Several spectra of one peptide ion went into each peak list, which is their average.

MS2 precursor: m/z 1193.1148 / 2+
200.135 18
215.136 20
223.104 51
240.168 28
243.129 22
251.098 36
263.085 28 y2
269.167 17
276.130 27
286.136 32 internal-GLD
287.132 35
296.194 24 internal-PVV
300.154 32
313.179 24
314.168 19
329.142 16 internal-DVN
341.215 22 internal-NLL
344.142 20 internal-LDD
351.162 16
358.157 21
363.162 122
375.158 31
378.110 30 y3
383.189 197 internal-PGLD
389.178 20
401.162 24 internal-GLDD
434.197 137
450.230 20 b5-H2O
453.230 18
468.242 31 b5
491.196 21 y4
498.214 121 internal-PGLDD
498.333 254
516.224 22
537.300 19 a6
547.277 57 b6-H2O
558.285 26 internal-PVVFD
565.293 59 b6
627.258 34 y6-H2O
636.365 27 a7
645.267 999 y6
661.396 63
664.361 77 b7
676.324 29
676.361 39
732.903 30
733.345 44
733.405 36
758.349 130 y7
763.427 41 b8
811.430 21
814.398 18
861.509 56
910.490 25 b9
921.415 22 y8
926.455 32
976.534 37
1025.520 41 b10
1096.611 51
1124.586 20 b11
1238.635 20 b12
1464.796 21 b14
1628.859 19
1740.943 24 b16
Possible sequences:
- VPPSSPVVFDVNLLYIPGLDDE (prob. 99%)
Chemical formula: C111H169N23O35 | Monoisotopic mass: 2384.2151 Da | Intensity explained: 61% | Backbone bonds with an ion: 14 of 21 | Residues the ladder does not order: V1-S5, P17-G18, D21-E22

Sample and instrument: The sample comes from Zea mays. The fragmentation method was CID.